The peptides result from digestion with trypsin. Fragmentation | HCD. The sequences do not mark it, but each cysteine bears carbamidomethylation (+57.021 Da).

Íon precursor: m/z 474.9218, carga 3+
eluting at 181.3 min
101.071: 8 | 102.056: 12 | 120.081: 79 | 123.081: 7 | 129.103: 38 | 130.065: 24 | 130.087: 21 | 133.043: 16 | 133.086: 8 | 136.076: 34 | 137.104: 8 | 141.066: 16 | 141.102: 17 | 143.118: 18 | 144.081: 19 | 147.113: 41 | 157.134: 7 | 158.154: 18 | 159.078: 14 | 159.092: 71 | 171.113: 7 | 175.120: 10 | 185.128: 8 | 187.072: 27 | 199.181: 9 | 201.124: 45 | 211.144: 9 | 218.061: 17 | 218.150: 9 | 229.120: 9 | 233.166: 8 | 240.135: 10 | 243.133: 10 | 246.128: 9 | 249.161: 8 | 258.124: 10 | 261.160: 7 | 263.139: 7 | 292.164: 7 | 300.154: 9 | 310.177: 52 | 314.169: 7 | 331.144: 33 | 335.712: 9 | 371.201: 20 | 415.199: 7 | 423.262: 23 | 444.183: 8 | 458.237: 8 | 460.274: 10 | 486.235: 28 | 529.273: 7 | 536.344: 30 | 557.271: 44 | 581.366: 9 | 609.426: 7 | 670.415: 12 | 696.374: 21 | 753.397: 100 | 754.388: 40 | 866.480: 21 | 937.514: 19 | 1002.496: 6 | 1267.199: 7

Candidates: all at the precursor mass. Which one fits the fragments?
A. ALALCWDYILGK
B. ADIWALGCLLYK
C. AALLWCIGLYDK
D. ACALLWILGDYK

Option B: ADIWALGCLLYK.

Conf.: confident
Interpreted peaks: {"129.103": "y1-H2O", "130.087": "y1-NH3", "133.043": "immonium C(cam)", "136.076": "immonium Y", "143.118": "internal-LG-CO", "147.113": "y1", "157.134": "internal-AL-CO", "159.078": "a2", "159.092": "immonium W", "171.113": "internal-LG", "185.128": "internal-AL", "187.072": "b2", "201.124": "internal-DI-CO", "218.061": "internal-GC", "229.120": "internal-DI", "258.124": "internal-WA", "292.164": "y2-H2O", "300.154": "b3", "310.177": "y2", "331.144": "internal-LGC", "415.199": "internal-DIW", "423.262": "y3", "458.237": "a4", "486.235": "b4", "529.273": "a5", "536.344": "y4", "557.271": "b5", "696.374": "y5", "753.397": "y6", "866.480": "y7", "937.514": "y8"}